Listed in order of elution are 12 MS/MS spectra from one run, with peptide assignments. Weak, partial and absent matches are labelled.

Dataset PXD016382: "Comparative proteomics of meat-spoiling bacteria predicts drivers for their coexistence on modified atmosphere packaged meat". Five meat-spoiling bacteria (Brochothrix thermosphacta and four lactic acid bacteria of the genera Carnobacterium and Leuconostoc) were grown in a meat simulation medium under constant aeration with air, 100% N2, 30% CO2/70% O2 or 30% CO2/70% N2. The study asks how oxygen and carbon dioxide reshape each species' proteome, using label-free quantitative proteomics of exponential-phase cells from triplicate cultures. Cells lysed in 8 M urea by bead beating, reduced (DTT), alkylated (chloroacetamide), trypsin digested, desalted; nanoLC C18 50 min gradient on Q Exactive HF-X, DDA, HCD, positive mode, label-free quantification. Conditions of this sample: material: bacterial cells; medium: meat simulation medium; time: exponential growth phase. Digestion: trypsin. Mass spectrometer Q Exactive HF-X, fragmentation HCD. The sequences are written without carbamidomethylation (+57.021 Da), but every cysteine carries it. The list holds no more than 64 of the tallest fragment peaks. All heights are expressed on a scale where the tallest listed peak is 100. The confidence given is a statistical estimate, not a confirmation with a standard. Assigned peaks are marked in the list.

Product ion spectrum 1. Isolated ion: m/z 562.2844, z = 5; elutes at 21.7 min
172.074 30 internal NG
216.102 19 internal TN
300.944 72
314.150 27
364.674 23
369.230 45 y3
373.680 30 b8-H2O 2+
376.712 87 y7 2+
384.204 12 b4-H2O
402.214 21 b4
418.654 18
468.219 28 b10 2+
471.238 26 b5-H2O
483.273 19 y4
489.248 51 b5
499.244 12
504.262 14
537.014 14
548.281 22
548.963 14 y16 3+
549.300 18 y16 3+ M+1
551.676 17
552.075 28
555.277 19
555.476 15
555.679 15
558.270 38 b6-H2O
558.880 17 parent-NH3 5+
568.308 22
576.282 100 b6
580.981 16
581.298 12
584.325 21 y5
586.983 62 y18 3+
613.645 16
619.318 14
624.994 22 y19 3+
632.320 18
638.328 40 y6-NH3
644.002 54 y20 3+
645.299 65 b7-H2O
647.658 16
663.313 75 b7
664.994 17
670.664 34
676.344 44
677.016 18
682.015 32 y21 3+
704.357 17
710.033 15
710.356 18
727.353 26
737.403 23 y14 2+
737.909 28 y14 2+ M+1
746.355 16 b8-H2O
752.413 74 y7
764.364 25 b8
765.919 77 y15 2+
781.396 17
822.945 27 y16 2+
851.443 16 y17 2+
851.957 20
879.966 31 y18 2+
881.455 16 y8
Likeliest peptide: RASSSSSTNGNGGNGGGRPPKEPATNPPR
Posterior probability: 99%
Monoisotopic mass: 2806.3455 Da | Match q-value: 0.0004 | Protein match: Serine protease (CKN69_02795, A0A2R8A4C0)

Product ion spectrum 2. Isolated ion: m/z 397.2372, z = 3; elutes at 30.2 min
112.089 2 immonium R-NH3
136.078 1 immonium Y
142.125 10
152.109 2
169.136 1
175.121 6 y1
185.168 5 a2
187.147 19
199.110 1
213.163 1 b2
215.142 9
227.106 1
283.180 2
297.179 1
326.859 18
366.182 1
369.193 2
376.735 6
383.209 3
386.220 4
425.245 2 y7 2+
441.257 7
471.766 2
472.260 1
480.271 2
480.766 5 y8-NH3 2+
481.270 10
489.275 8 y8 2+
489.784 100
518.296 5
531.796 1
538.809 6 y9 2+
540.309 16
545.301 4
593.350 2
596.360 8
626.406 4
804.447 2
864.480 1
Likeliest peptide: IVQQIYGGRR
Posterior probability: 90%
Monoisotopic mass: 1188.6727 Da | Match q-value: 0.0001 | Protein match: Formate--tetrahydrofolate ligase (fhs, A0A7Z8CX79)

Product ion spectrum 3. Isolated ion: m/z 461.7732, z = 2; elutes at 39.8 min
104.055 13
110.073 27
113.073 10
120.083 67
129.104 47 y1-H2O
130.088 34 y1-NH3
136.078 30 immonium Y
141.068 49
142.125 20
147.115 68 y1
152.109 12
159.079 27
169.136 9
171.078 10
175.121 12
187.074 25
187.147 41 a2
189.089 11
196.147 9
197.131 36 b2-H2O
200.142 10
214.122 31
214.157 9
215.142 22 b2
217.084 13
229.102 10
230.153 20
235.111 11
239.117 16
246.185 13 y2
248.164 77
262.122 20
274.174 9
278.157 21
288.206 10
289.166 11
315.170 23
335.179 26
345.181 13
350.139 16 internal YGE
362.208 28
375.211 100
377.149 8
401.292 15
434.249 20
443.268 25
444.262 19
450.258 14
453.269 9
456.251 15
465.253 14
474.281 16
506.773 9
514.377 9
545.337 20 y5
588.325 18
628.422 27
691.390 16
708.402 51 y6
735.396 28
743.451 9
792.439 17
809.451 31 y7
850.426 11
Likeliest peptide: LTYGEIVK
Posterior probability: 99%
Monoisotopic mass: 921.5171 Da | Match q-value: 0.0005 | Protein match: DRTGG domain-containing protein (CKN69_12340, A0A2R8A1G5)
Another precursor seems to contribute: ADFNVPMK, charge 2, m/z 461.23; its peaks: b2 187.074, y2 278.157, y3 375.211, y4 474.281, y5 588.325, y6 735.396, y7 850.426

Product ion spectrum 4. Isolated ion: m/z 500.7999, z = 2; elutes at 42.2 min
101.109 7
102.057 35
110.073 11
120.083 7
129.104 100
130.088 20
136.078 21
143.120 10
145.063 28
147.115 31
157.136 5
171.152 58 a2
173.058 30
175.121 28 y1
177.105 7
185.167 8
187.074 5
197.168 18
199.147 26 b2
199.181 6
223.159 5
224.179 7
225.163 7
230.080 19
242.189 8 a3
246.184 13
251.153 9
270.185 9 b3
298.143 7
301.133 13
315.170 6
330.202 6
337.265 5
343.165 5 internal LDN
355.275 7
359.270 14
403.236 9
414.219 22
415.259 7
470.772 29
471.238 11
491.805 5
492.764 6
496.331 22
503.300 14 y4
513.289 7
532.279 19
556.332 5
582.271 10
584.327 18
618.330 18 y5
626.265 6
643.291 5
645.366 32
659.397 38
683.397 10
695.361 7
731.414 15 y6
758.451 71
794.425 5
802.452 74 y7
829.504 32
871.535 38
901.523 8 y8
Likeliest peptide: VVALDNLTR
Posterior probability: 99%
Monoisotopic mass: 999.5713 Da | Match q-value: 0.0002

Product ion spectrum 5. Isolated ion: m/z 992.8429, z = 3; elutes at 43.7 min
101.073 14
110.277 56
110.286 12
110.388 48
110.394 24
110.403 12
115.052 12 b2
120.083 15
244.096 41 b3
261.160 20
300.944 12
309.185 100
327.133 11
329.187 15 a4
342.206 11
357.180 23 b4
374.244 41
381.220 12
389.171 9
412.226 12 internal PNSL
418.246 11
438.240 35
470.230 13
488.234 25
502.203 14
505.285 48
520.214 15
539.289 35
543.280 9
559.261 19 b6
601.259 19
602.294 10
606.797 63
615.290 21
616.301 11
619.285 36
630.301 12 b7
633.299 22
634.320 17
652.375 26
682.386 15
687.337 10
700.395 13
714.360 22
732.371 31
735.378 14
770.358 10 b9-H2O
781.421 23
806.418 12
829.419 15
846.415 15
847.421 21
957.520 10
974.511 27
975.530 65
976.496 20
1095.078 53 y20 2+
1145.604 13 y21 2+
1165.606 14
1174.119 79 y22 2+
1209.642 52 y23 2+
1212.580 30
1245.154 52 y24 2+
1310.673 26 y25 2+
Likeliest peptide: GGEIMAAGTPAEVERNPNSLTGEYLSGKK
Posterior probability: 90%
Monoisotopic mass: 2975.4658 Da | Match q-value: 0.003 | Protein match: UvrABC system protein A (uvrA, A0A2R7ZYT8)

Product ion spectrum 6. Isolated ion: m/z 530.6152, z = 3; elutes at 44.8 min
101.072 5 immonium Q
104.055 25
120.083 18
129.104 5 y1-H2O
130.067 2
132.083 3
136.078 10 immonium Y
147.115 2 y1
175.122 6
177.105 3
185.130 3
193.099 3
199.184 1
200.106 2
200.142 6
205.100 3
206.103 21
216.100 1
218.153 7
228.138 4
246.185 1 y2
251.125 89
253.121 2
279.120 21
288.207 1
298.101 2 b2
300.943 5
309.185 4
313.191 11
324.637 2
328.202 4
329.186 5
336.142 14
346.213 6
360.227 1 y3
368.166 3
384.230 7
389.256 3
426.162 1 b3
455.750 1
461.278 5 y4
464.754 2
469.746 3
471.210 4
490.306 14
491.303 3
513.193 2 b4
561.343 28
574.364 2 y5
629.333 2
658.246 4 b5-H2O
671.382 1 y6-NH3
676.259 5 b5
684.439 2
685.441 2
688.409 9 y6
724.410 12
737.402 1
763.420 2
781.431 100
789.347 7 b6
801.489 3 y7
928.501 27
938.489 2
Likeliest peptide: CHQSYLINLTNVK
Posterior probability: 90%
Monoisotopic mass: 1588.8032 Da | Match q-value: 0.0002

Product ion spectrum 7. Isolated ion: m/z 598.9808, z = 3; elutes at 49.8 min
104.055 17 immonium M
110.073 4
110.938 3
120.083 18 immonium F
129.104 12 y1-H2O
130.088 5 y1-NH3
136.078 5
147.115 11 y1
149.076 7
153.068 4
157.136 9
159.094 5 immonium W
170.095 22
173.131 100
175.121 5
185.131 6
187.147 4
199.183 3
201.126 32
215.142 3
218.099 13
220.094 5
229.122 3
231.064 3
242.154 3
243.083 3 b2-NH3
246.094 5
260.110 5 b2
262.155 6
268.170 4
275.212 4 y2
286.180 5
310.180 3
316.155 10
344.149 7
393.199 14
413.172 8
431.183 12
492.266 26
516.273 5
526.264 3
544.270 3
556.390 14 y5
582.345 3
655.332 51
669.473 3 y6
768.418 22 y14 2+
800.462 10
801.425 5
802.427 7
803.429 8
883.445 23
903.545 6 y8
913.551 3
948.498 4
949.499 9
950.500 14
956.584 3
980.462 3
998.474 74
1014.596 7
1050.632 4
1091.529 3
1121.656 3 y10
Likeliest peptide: MQNGGWAFSM[Oxidation]IPAIKK
Posterior probability: 90%
Monoisotopic mass: 1793.8957 Da | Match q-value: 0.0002
Another precursor seems to contribute: SLDDLYVMSR, charge 2, m/z 599.80; its peaks: y1 175.121, b2 201.126, y2 262.155, b3 316.155, y3 393.199, b4 431.183, y4 492.266, b5 544.270, y5 655.332, y7 883.445, y8 998.474

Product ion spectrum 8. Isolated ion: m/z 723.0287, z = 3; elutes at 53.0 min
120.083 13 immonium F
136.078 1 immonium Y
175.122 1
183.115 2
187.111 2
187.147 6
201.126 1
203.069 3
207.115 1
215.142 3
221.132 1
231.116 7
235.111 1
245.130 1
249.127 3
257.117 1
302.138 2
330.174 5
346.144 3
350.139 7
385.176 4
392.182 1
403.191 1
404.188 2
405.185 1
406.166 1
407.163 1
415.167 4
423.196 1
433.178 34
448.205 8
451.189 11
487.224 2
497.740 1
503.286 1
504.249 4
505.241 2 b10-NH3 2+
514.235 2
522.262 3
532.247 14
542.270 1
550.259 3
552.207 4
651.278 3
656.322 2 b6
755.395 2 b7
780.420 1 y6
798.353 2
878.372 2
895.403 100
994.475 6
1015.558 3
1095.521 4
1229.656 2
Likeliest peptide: HSVFGQVVDGM[Oxidation]DVVYEIEK
Posterior probability: 60%

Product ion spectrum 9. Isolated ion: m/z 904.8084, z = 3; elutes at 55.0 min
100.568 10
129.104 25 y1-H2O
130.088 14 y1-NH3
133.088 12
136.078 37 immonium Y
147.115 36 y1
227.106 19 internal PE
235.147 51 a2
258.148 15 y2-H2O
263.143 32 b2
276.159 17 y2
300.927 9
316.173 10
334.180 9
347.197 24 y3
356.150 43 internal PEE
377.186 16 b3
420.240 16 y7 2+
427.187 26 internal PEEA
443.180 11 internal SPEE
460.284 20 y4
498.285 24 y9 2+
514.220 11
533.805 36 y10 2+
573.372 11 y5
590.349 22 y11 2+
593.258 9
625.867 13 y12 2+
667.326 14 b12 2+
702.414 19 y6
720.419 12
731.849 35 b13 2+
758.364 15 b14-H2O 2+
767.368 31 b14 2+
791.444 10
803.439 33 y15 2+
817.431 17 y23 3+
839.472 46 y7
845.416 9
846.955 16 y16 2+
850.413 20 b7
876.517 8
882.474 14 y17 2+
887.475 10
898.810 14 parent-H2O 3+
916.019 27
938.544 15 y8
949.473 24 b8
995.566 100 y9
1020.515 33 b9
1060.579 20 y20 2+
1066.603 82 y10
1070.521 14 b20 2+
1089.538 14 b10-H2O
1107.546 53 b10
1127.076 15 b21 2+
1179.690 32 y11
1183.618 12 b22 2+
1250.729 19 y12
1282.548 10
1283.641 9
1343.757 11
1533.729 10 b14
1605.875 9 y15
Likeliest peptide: YVNSEKEVASPEEALAGVHEILAEK
Posterior probability: 99%
Monoisotopic mass: 2711.3654 Da | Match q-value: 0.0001

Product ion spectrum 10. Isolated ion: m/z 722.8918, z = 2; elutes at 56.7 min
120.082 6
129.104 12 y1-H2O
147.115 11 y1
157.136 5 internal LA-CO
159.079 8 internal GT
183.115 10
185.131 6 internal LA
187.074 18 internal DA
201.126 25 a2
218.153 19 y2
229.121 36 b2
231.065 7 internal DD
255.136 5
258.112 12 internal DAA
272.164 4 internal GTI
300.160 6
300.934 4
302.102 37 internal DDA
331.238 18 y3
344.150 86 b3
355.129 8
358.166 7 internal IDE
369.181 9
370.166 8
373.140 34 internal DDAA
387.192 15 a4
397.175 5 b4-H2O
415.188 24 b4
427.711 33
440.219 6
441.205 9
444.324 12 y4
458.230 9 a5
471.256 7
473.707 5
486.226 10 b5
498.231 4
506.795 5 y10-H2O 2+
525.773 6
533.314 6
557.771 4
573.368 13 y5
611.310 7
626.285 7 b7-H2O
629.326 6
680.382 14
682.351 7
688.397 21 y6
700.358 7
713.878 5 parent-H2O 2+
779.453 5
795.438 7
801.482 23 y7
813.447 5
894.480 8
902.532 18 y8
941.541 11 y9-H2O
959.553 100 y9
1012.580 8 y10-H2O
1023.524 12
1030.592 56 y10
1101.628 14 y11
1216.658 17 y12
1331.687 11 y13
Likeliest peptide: LDDAAGTIDELLAK
Posterior probability: 99%
Monoisotopic mass: 1443.7457 Da | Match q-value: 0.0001

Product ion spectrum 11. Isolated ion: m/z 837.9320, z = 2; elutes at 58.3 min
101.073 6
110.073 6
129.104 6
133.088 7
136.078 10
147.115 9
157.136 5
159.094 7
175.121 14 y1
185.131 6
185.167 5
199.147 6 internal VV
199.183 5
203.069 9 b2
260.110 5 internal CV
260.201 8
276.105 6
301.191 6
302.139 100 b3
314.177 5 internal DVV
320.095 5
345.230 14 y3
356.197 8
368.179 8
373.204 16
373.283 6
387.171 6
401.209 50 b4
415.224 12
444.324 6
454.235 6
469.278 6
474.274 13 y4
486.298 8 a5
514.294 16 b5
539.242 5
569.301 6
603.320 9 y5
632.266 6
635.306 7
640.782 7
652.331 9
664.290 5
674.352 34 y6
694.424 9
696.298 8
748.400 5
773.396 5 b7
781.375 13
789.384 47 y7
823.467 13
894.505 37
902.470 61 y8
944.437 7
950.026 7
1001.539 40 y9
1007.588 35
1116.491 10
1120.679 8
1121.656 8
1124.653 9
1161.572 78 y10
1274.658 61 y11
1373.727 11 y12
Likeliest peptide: SDVVLCVLDAEEGIR
Posterior probability: 99%
Monoisotopic mass: 1673.8294 Da | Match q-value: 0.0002 | Protein match: GTPase Der (der, A0A2R8A0H8)

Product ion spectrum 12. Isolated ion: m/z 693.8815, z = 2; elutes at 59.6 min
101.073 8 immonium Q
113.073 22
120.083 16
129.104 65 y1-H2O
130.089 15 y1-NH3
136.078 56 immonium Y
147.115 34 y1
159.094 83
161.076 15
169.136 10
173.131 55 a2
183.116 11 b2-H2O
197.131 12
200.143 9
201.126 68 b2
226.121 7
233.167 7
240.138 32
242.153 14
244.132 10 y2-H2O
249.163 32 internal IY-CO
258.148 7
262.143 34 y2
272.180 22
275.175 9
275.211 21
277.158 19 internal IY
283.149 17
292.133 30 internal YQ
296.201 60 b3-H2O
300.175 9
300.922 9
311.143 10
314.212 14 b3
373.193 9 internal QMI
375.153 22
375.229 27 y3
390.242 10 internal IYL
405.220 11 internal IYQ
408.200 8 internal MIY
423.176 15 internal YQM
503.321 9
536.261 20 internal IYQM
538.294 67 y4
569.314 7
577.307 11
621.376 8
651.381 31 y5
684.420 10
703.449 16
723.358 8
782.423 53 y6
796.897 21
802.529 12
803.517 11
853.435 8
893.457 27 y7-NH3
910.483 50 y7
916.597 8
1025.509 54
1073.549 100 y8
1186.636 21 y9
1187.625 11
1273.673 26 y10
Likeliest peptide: LSIYQMIYLDK
Posterior probability: 99%
Monoisotopic mass: 1385.7265 Da | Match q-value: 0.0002
Another precursor seems to contribute: GMWLFYEKPETEFFGAK, charge 3, m/z 694.01; its peaks: y3 275.175, b3 375.153, y5 569.314, y9 1025.509